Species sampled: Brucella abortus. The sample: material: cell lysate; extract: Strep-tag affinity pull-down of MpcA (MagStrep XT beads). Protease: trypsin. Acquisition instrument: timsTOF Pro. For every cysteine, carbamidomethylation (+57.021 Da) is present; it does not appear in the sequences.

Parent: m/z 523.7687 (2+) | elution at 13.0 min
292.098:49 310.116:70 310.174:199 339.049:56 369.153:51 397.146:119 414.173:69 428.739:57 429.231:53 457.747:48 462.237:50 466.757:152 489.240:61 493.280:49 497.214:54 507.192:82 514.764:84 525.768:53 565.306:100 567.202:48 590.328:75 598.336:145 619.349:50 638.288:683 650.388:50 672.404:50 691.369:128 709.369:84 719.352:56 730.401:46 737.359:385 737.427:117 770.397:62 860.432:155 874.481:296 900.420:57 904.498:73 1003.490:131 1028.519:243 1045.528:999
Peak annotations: 310.116 = b3, 310.174 = y2, 369.153 = a4, 397.146 = b4, 428.739 = y7-H2O^2, 429.231 = y7-NH3^2, 457.747 = y8-NH3^2, 507.192 = b5-H2O, 514.764 = prec-H2O^2, 638.288 = b6, 650.388 = y5, 709.369 = a7, 719.352 = b7-H2O, 737.359 = b7, 737.427 = y6, 874.481 = y7, 900.420 = b8
Leading candidate: DGHSQLVYK [99%]
Modified residues: none | Molecular formula: C46H71N13O15 | Calculated mass: 1045.5193 Da | Share of listed intensity explained: 46% | Bonds covered: 6 of 8 | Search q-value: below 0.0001